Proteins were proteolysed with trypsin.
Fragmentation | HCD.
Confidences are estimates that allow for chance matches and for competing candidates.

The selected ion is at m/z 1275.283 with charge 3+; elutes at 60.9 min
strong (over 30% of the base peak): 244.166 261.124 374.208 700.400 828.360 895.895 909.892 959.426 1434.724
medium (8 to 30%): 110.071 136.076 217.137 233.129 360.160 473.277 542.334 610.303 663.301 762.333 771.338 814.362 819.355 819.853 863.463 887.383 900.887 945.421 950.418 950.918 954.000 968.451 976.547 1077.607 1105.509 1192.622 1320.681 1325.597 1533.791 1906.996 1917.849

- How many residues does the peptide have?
  Its length is 33 residues.

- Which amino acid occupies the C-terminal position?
  K = lysine.

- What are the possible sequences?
  MLDLHTEQHGYSENYVPYLVNQDTLYGTGQLPK (prob. 0.99)

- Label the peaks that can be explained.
  110.071 → imm H
136.076 → imm Y
217.137 → a2
233.129 → int(PY-CO)
244.166 → y2
261.124 → int(PY)
360.160 → b3
374.208 → int(PYL)
473.277 → int(VPYL)
542.334 → y5
610.303 → b5
663.301 → b11(2+)
700.400 → y7
762.333 → b13-H2O(2+)
771.338 → b13(2+)
819.355 → b14-H2O(2+)
819.853 → b14-NH3(2+)
828.360 → b14(2+)
863.463 → y8
900.887 → b15-H2O(2+)
909.892 → b15(2+)
950.418 → b16-H2O(2+)
950.918 → b16-NH3(2+)
954.000 → y17(2+)
959.426 → b16(2+)
968.451 → b8
976.547 → y9
1105.509 → b9
1192.622 → y11
1320.681 → y12
1325.597 → b11
1434.724 → y13
1533.791 → y14
1906.996 → y17
1917.849 → b16

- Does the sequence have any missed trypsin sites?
  None.

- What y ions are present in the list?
  y2, y5, y7, y8, y9, y11, y12, y13, y14 and y17.